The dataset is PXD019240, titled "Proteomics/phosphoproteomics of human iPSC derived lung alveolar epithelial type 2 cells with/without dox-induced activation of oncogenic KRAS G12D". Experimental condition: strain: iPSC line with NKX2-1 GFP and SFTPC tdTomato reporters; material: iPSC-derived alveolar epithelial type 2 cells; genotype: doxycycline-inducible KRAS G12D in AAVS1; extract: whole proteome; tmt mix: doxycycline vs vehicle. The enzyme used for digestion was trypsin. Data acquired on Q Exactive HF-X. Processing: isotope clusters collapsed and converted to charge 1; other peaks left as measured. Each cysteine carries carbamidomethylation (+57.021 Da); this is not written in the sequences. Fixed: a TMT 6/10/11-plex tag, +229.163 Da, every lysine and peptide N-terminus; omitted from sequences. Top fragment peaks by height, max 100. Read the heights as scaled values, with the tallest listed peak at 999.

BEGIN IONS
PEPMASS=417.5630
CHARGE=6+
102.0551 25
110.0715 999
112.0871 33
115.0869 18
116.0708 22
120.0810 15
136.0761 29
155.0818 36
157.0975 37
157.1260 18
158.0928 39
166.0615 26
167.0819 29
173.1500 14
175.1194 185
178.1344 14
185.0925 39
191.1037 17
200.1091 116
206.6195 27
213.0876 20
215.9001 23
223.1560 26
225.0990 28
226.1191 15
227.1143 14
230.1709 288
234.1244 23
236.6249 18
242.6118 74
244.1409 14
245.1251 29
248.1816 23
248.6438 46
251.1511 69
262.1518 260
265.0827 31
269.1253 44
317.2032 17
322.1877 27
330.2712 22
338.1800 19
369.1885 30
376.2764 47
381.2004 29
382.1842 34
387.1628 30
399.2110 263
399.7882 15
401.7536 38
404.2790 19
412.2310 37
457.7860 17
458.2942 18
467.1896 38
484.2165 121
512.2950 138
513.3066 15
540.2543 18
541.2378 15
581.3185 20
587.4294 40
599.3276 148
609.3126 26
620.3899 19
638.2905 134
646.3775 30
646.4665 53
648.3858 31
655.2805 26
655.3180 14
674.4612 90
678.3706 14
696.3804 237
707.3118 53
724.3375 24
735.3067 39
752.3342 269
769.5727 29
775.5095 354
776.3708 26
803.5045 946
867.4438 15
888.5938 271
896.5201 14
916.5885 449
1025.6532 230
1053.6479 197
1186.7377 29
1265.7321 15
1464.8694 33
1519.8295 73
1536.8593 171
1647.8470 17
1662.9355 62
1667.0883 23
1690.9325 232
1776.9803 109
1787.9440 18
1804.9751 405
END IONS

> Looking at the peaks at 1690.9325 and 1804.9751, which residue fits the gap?
The residue mass of asparagine (N) is 114.0429, which matches the gap of 114.0426.

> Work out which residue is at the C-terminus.
Arginine, written R.

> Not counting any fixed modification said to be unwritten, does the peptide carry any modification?
No.

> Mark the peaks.
y1 +R at 175.1194; y2 +S at 262.1518; y3 +H at 399.2110; y3^2+ at 200.1091; y4 +L at 512.2950; y5 +S at 599.3276; y6 +P at 696.3804; y8 +GN at 867.4438; b1 +S at 317.2032; b2 +K at 674.4612; b3 +E at 803.5045; b4 +L at 916.5885; b5 +H at 1053.6479; b7 +PD at 1265.7321; b9 +RD at 1536.8593; b11 +PG at 1690.9325; b12 +N at 1804.9751; y1-17 at 158.0928; y2-18 at 244.1409; y2-17 at 245.1251; y3-18 at 381.2004; y3-17 at 382.1842; y3-18^2+ at 191.1037; y5-18 at 581.3185; y6-18 at 678.3706; y11-18^2+ at 609.3126; b9-17 at 1519.8295; b12-17 at 1787.9440; a2 at 646.4665; a3 at 775.5095; a4 at 888.5938; a5 at 1025.6532; a11 at 1662.9355; a12 at 1776.9803; internal PG at 155.0818; internal PS-28 at 157.0975; internal PS-18 at 167.0819; internal PS at 185.0925; internal PD at 213.0876; internal LH-28 at 223.1560; internal HS at 225.0990; internal LH at 251.1511; internal PGN at 269.1253; internal PDR at 369.1885; internal DRD at 387.1628; internal PDRD at 484.2165; internal PDRDPG at 638.2905; imm E at 102.0551; imm H at 110.0715; imm R-17 at 112.0871; intact tag at 230.1709

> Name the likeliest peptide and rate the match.
SKELHPDRDPGNPSLHSR, 99%

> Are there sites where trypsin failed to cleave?
2; cleavage was missed after K2 and R8.

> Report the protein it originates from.
DnaJ homolog subfamily C member 4 (DNAJC4, Q9NNZ3), residues 58 to 75.

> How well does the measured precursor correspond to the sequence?
Expected m/z 417.5631; deviation -0.2 ppm.